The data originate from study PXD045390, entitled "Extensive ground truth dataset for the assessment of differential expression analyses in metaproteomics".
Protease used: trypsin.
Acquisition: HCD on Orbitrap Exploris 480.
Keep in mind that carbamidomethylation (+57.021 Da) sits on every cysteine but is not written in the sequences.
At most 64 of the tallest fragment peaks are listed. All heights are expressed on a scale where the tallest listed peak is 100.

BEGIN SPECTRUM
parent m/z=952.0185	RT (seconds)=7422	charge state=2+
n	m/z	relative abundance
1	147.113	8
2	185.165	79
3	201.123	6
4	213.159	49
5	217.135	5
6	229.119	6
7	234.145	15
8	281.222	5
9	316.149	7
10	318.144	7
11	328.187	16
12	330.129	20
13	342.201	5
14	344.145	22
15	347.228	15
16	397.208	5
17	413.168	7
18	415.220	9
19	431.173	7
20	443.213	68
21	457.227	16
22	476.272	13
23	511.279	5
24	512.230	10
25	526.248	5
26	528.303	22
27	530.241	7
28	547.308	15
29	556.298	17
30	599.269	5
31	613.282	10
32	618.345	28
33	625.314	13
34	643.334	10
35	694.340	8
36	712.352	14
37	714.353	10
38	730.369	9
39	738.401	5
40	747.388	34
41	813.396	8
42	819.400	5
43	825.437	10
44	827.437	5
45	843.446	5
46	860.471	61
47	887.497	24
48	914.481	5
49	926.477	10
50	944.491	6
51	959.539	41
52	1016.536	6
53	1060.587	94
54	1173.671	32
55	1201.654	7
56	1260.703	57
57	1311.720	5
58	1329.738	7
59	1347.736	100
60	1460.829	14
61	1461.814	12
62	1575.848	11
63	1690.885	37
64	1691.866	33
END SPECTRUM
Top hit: IVDDLSSLTVLEAAELSK [99%]
PTMs: none
Formula: C83H143N19O31
Calculated mass: 1902.0197 Da
Error: +1.4 ppm
Share of listed intensity explained: 80%
Bonds covered: 16 of 17
Observed mass: 1902.022 Da
Explained peaks:
1347.736,y13
1060.587,y10
185.165,a2
443.213,b4
860.471,y8
1260.703,y12
213.159,b2
959.539,y9
1690.885,y16
747.388,y7
1173.671,y11
618.345,y6
528.303,a5
344.145,internal-DDL
330.129,internal-VDD
556.298,b5
328.187,b3
234.145,y2
547.308,y5
347.228,y3
1460.829,y14
712.352,b7-H2O
476.272,y4
625.314,b6-H2O
1575.848,y15
926.477,b9-H2O
643.334,b6
825.437,b8-H2O
415.220,a4
147.113,y1
316.149,internal-DLS
944.491,b9
229.119,internal-DL
201.123,internal-LS
843.446,b8
342.201,internal-VLE